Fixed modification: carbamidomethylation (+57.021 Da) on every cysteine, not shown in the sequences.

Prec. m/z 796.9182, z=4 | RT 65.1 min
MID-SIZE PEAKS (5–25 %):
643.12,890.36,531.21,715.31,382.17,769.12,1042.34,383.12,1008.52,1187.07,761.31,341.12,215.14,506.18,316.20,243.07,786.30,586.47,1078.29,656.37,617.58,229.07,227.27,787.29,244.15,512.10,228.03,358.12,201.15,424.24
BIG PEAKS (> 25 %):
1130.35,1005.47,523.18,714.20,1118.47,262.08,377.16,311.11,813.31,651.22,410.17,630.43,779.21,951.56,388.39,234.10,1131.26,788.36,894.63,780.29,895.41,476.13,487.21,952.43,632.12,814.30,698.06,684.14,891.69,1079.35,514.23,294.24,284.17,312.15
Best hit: ISDLVQEIKSDRFDAAIIEDIVAEGYFK
Probability correct: 0.99
Modifications: none
Mass error: +3.1 ppm
Intensity explained: 24%
Bond coverage: 10 of 27
From protein: Arginine-binding extracellular protein ArtP (artP, P54535)
Position in protein: 169-196
Measured neutral mass: 3183.644 Da
Order taken from the database: I1-S2, L4-Q6, E7-I17, I18-D20, G25-Y26, F27-K28
Assigned peaks: 201.15 b2+; 294.24 y2+; 316.20 b3+; 514.23 y4+; 643.12 y5+; 656.37 b6+; 714.20 y6+; 715.31 y6+ M+1; 813.31 y7+; 814.30 y7+ M+1; 951.56 b17++; 1008.52 b9-H2O+ or b18++; 1130.35 b20++; 1187.07 b21++

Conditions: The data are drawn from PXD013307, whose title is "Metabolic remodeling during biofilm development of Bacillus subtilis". Sample source (organism): Bacillus subtilis subsp. subtilis NCIB 3610 = ATCC 6051 = DSM 10. Recorded for this sample: strain: NCIB 3610; material: pellicle biofilm cells; time: 28 h. Enzyme used for proteolysis: trypsin. The fragmentation method was HCD. Fragments were measured at unit resolution, so match them within 0.5 m/z.